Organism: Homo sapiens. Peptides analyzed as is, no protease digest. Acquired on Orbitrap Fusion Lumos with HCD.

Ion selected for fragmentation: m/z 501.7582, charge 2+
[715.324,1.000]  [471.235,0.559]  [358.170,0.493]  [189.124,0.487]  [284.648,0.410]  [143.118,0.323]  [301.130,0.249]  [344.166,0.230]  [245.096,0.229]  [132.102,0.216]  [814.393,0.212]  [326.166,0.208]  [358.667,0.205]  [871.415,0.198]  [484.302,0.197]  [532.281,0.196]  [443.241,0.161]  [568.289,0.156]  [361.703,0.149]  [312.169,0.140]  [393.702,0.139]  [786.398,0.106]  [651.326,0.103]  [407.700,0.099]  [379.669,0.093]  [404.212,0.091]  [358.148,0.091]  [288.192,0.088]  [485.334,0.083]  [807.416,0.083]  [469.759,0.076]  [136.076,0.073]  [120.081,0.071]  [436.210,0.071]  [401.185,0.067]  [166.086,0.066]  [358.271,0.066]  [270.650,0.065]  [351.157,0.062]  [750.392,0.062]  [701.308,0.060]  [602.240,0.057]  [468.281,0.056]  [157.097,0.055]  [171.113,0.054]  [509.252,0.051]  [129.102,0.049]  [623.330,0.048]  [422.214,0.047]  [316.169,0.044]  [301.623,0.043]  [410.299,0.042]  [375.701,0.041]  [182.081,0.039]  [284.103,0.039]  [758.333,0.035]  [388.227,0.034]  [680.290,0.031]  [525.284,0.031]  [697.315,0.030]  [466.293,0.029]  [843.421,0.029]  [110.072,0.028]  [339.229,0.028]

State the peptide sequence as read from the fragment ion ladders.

The precursor's neutral mass is 1001.502 Da, given m/z 501.7582 and charge 2+.

The y ladder begins at 19.018 (water plus a proton) and is read from the C-terminus:
y1 132.102: +113.084 = L/I
y2 189.124: +57.022 = G
y3 288.192: +99.068 = V
y5 532.281: +244.089 = a gap consistent with D + E, or M(+15.99) + P
Last y ion to MH+: 470.23 = an unresolved gap

b ions in order from the N-terminus, measured from a proton (1.007):
b2 301.130: +300.123 = a gap consistent with H + Y, or N + W
b3 358.148: +57.018 = G
b4 471.235: +113.087 = L/I
b5 568.289: +97.054 = P
b6 715.324: +147.035 = M(+15.99)
b7 814.393: +99.069 = V
b8 871.415: +57.022 = G
(MH+ - H2O) less the final b ion: 113.08 = L/I

That gives <gap 300.123>GLPM[Oxidation]VGL; these steps do not settle the rest. Any L could be I.

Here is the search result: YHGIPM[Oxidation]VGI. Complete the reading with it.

300.123 = YH (calculated 300.122)
Calculated mass 1001.500 Da; observed 1001.502 Da.

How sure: almost certain
Labelled peaks:
110.072 → immonium H
129.102 → internal-VG-CO
132.102 → y1
136.076 → immonium Y
157.097 → internal-VG
171.113 → y2-H2O
189.124 → y2
245.096 → internal-PM[Oxidation]
284.648 → b5++
288.192 → y3
301.130 → b2
344.166 → internal-PM[Oxidation]V
358.148 → b3
358.170 → b6++
401.185 → internal-PM[Oxidation]VG
407.700 → b7++
436.210 → b8++
443.241 → a4
468.281 → y5-CH4SO
469.759 → precursor-CH4SO++
471.235 → b4
532.281 → y5
568.289 → b5
651.326 → b6-CH4SO
697.315 → b6-H2O
715.324 → b6
750.392 → b7-CH4SO
786.398 → a7
807.416 → b8-CH4SO
814.393 → b7
843.421 → a8
871.415 → b8